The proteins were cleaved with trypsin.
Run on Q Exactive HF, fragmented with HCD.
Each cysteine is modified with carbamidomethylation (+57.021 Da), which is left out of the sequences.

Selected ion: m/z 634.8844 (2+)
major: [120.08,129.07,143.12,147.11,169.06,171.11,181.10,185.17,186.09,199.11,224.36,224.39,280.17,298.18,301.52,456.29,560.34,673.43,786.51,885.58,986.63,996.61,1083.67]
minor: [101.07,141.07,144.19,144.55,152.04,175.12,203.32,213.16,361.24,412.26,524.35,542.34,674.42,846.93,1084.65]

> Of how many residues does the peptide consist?
The peptide has 12 residues.

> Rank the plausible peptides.
GQPTVILAQTIK
How sure: 99%

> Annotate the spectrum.
* 147.11 = y1
* 361.24 = y3
* 560.34 = y5
* 673.43 = y6
* 786.51 = y7
* 885.58 = y8
* 986.63 = y9
* 1083.67 = y10
* 542.34 = y10++
* 186.09 = b2
* 169.06 = b2-NH3
* 171.11 = int. PT-CO
* 181.10 = int. PT-H2O
* 185.17 = int. VI-CO
* 199.11 = int. PT
* 213.16 = int. VI
* 280.17 = int. PTV-H2O
* 298.18 = int. PTV
* 101.07 = imm. Q